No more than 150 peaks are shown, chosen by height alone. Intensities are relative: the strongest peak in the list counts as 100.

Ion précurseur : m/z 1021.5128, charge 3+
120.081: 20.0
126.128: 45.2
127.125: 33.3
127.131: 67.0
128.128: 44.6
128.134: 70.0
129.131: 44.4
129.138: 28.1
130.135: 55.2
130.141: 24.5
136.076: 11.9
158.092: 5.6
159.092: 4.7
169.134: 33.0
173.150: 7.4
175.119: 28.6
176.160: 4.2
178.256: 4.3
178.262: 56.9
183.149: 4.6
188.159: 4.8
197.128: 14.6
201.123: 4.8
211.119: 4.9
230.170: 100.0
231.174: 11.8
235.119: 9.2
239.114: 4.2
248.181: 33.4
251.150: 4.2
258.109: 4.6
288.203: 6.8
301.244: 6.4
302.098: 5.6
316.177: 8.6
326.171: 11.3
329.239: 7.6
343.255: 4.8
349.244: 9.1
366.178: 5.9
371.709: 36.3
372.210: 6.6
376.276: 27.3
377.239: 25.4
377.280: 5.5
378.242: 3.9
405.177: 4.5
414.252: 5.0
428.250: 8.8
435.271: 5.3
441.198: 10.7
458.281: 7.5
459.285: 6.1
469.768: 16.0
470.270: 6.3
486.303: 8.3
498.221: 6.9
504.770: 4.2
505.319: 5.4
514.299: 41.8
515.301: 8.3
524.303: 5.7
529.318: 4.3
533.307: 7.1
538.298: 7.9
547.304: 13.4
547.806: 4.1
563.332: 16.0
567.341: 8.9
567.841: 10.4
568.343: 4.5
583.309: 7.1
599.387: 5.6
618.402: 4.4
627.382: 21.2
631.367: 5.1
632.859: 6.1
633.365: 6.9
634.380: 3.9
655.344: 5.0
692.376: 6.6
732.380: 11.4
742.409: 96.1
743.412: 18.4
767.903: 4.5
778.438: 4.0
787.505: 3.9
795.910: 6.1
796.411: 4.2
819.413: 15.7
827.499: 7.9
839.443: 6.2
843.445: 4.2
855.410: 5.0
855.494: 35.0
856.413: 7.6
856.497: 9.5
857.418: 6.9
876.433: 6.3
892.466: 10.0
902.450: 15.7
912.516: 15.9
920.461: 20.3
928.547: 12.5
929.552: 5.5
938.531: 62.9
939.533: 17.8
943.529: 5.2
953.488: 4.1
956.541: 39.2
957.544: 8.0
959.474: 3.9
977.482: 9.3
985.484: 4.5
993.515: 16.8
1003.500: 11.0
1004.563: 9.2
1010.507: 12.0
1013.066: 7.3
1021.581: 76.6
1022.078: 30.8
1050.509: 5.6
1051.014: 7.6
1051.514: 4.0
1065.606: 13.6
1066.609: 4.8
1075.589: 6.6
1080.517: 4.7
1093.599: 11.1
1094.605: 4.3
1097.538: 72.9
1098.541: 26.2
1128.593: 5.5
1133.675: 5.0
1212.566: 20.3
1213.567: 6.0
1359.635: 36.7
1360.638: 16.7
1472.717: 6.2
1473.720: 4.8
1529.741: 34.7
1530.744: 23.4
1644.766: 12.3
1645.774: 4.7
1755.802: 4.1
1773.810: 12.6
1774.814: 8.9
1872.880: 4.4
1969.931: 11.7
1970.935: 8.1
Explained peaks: immonium F 120.081 | reporter ion 126.128 | reporter ion 127.125 | reporter ion 127.131 | reporter ion 128.128 | reporter ion 128.134 | reporter ion 129.131 | reporter ion 129.138 | reporter ion 130.135 | reporter ion 130.141 | y1-NH3 158.092 | int. PV-CO 169.134 | y1 175.119 | int. PV 197.128 | int. TH-CO 211.119 | whole tag 230.170 | whole tag isotope 231.174 | int. HP 235.119 | int. TH 239.114 | int. HL 251.150 | int. EQ 258.109 | y2 288.203 | int. EDG 302.098 | int. PVE 326.171 | a1 349.244 | int. HLD 366.178 | b4²⁺ 371.709 | b4²⁺ isotope 372.210 | b1 377.239 | b1 isotope 378.242 | int. FEQ 405.177 | b5²⁺ 428.250 | y3 435.271 | int. PVED 441.198 | b6-H2O²⁺ 469.768 | b6-H2O²⁺ isotope 470.270 | a2 486.303 | int. PVEDG 498.221 | b2 514.299 | b2 isotope 515.301 | b7-H2O²⁺ 538.298 | b7²⁺ 547.304 | b7²⁺ isotope 547.806 | y4 563.332 | a3 599.387 | b3 627.382 | y5 692.376 | b4 742.409 | b4 isotope 743.412 | b12²⁺ 795.910 | b12²⁺ isotope 796.411 | a5 827.499 | y6 839.443 | b13-H2O²⁺ 843.445 | b5 855.494 | b5 isotope 856.497 | a6 928.547 | a6 isotope 929.552 | b6-H2O 938.531 | b6-H2O isotope 939.533 | y7 953.488 | b6 956.541 | b6 isotope 957.544 | y8 1010.507 | a7 1065.606 | a7 isotope 1066.609 | b7-H2O 1075.589 | y9-NH3 1080.517 | b7 1093.599 | b7 isotope 1094.605 | y9 1097.538 | y9 isotope 1098.541 | y10 1212.566 | y10 isotope 1213.567 | y11 1359.635 | y11 isotope 1360.638 | y12 1472.717 | y12 isotope 1473.720 | y13 1529.741 | y13 isotope 1530.744 | y14 1644.766 | y14 isotope 1645.774 | y15-H2O 1755.802 | y15 1773.810 | y15 isotope 1774.814 | y16 1872.880 | y17 1969.931 | y17 isotope 1970.935
Putative IDs:
#1 (+229.16)-FHLDLTHPVEDGIFDSGNFEQFLR (confidence 0.99)
PTMs: a TMT 6/10/11-plex tag on the N-terminus | Elemental formula: C138[13C]4H205N34[15N]O41 | Theoretical neutral mass: 3061.5137 Da | Error: +0.9 ppm | Bonds covered: 23 of 23 | Taxon: Cricetulus griseus | Order not shown by the fragments: none

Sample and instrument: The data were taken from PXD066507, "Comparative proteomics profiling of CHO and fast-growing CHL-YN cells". The sample analysed here came from Cricetulus griseus. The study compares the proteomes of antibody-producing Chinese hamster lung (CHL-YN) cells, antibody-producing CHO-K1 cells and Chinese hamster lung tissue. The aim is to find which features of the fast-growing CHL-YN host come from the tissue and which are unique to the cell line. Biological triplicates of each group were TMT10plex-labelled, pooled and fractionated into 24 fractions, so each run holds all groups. Proteins were subjected to digestion with trypsin. Note that the data were acquired on Orbitrap Fusion Lumos with HCD fragmentation.